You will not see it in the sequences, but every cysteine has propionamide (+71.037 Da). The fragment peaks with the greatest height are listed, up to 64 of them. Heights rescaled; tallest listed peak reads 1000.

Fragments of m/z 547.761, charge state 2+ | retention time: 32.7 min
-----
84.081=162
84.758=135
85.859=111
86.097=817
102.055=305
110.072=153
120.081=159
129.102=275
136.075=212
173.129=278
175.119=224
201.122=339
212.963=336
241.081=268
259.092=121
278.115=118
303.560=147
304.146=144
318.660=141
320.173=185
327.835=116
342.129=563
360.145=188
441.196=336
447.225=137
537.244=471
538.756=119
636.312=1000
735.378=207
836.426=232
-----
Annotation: [(102.055, "a1"), (173.129, "TV-CO internal"), (175.119, "y1"), (201.122, "TV internal"), (241.081, "b2-H2O"), (259.092, "b2"), (318.660, "y5++"), (342.129, "b3-H2O"), (441.196, "b4-H2O"), (537.244, "y4"), (538.756, "p-H2O++"), (636.312, "y5"), (735.378, "y6"), (836.426, "y7")]
Proposed peptides:
- [+42.0106]-SETVVCTSR [0.99]
Formula: C43H75N13O18S
Monoisotopic mass: 1093.5074 Da
Intensity explained: 58%
Bonds covered: 5 of 8
Protein match: Vasodilator-stimulated phosphoprotein (VASP, Q2TA49)
Position in protein: 2-10
Taxon: Bos taurus
Precursor neutral mass: 1093.507 Da
Order not shown by the fragments: S1-E2, C6-S8

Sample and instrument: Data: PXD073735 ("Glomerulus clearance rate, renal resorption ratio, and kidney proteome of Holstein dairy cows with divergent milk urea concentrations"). The sample comes from Bos taurus. Protease used: trypsin. Acquisition instrument: Q Exactive HF.